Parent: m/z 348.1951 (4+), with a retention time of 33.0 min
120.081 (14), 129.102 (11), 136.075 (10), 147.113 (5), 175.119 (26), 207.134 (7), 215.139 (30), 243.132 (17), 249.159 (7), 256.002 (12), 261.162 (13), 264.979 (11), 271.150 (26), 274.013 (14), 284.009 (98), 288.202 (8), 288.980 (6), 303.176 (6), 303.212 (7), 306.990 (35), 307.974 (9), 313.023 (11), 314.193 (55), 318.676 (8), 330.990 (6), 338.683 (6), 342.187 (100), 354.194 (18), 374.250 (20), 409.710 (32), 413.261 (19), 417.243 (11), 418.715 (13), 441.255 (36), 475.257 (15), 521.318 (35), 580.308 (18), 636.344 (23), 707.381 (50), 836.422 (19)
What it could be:
- RNAVLEADFAKR (prob. 99%)
Modifications: none
Chemical formula: C60H100N20O18
Calculated mass: 1388.7524 Da
Mass error: -0.8 ppm
Bonds covered: 10 of 11
Organism: Homo sapiens
Measured neutral mass: 1388.751 Da
Stretches of unproven order: R1-N2
Fragment matches:
120.081  immonium F
175.119  y1
215.139  int. LE-CO
243.132  int. LE
261.162  y4++
271.150  b2
303.212  y2
314.193  a3
318.676  y5++
342.187  b3
354.194  y6++
374.250  y3
409.710  y7-H2O++
413.261  a4
418.715  y7++
441.255  b4
475.257  y8++
521.318  y4
636.344  y5
707.381  y6
836.422  y7

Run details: Biological source: Homo sapiens. Digestion enzyme: trypsin. Fragmentation type: HCD.